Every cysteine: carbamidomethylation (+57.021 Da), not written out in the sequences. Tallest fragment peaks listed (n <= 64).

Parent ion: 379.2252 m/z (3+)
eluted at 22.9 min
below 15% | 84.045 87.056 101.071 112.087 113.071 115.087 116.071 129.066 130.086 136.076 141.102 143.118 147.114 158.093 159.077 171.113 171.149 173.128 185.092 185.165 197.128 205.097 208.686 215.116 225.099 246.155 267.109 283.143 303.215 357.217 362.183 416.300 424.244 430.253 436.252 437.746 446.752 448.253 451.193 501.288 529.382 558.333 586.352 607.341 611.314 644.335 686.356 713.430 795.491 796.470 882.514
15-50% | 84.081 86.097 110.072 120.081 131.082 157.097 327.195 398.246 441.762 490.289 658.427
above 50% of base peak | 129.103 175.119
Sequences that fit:
1) GVPSHELLKR, 99%
Modified residues: none
Elemental formula: C50H86N16O14
Intensity explained: 66%
Bonds covered: 8 of 9
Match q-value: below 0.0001
Precursor neutral mass: 1134.654 Da
Peaks accounted for: 175.119 [y1] | 303.215 [y2] | 416.300 [y3] | 529.382 [y4] | 658.427 [y5] | 795.491 [y6] | 398.246 [y6(2+)] | 882.514 [y7] | 441.762 [y7(2+)] | 490.289 [y8(2+)] | 327.195 [y8(3+)] | 157.097 [b2] | 158.093 [y1-NH3] | 129.103 [a2] | 185.092 [int(PS)] | 197.128 [int(VP)] | 225.099 [int(SH)] | 267.109 [int(HE)] | 451.193 [int(PSHE)] | 84.045 [immonium E-H2O] | 84.081 [immonium K-NH3] | 86.097 [immonium L/I] | 110.072 [immonium H] | 112.087 [immonium R-NH3]

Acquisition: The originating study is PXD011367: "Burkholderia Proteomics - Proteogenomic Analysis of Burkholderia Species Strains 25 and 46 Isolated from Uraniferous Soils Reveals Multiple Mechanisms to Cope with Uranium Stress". Taxon: Burkholderia sp. H5.7(2011). The sample: strain: SRS-46; genome: SAMN08567954; material: cells; treatment: uranyl nitrate; dose: 1000 µM uranium; time: 1 day; medium: 4 M medium with 0.04% yeast extract. enzyme=trypsin. Note that the instrument was Q Exactive.